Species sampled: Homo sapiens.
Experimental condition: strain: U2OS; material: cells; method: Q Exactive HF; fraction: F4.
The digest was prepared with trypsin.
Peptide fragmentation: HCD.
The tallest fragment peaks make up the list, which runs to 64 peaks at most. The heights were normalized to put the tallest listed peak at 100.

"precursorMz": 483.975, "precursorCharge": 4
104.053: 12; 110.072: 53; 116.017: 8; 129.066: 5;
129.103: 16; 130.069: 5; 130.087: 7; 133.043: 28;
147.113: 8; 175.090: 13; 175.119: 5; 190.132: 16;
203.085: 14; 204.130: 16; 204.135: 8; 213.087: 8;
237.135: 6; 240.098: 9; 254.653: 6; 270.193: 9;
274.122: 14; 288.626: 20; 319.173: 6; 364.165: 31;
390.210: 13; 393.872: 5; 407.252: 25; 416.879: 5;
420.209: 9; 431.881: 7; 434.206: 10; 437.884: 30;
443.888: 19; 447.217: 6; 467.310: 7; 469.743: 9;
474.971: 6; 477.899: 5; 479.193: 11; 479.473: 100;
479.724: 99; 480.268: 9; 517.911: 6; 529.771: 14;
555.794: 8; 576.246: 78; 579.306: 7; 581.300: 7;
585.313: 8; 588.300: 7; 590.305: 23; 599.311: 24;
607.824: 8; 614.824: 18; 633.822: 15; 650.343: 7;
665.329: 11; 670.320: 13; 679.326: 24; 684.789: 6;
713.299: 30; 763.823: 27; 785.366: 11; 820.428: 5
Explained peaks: 147.113 = y(1); 204.135 = y(2); 364.165 = y(3); 479.193 = y(4); 240.098 = y(4)^2; 576.246 = y(5); 288.626 = y(5)^2; 684.789 = y(11)^2; 713.299 = y(12)^2; 763.823 = y(13)^2; 270.193 = b(2); 407.252 = b(3); 204.130 = b(3)^2; 254.653 = b(4)^2; 555.794 = b(9)^2; 599.311 = b(10)^2; 679.326 = b(11)^2; 785.366 = b(13)^2; 129.103 = y(1)-H2O; 130.087 = y(1)-NH3; 590.305 = b(10)-H2O^2; 670.320 = b(11)-H2O^2; 479.473 = precursor-H2O^4; 479.724 = precursor-NH3^4; 213.087 = internal-PD; 110.072 = Imm-H; 133.043 = Imm-C(cam)
Peptide: RIHTGERPYSC[Carbamidomethyl]PDC[Carbamidomethyl]GK (0.99)
Molecular formula: C79H125N27O26S2 | Cleavages seen: 11 of 15 | Protein match: Zinc finger protein 574 (ZNF574, Q6ZN55) | Position in protein: 814-829 | Protein's organism: Homo sapiens | Order not shown by the fragments: R1-I2, E6-Y9